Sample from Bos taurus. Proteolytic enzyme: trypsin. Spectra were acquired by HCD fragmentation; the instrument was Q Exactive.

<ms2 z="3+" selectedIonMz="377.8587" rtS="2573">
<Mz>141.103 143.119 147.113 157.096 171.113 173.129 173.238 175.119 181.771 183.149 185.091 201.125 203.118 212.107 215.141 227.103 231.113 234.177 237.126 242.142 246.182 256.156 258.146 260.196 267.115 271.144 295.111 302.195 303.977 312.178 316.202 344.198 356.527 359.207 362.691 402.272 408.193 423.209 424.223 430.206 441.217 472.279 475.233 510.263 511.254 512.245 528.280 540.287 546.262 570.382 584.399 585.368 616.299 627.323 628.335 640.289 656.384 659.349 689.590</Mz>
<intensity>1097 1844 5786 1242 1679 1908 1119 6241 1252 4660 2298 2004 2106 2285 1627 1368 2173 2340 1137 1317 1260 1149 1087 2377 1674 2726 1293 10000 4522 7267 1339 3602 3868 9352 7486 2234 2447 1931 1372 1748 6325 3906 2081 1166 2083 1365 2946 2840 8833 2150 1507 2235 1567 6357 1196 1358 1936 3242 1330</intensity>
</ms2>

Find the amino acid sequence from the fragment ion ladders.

The precursor sits at m/z 377.8587 with charge 3+, so the neutral mass is 1130.554 Da.

The y-ion series, read from the C-terminus, with a start of 19.018 (water plus a proton):
y1 175.119: +156.101 = R
y2 312.178: +137.059 = H
y3 441.217: +129.039 = E
y4 540.287: +99.070 = V
y5 627.323: +87.036 = S
From the final y ion to the whole peptide (MH+): 504.24 = a gap, left open

b ions, from the N-terminus, starting at a proton (1.007):
b2 295.111: +294.104 = tentatively F + M(+15.99), or M + Y, order unknown
b3 408.193: +113.082 = L/I

The complement of y 627.323 lies 97.05 from b 408.193: P

Sequence with mass gaps: [294.104]LPSVEHR. Leu and Ile weigh the same, so both are written L.

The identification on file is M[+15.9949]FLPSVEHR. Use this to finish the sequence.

294.104: M[+15.9949]F, 294.104 by calculation
The peptide's calculated mass is 1130.554 Da.

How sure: very high, 99%
Fragment annotation: 175.119 [y1 +R]; 312.178 [y2 +H]; 441.217 [y3 +E]; 540.287 [y4 +V]; 627.323 [y5 +S]; 362.691 [y6²⁺ +P]; 295.111 [b2 +M[+15.9949]F]; 408.193 [b3 +L]; 423.209 [y3-H2O]; 212.107 [y3-H2O²⁺]; 231.113 [b2-CH4SO]; 344.198 [b3-CH4SO]; 528.280 [b5-CH4SO]; 267.115 [a2]; 356.527 [p-CH4SO³⁺]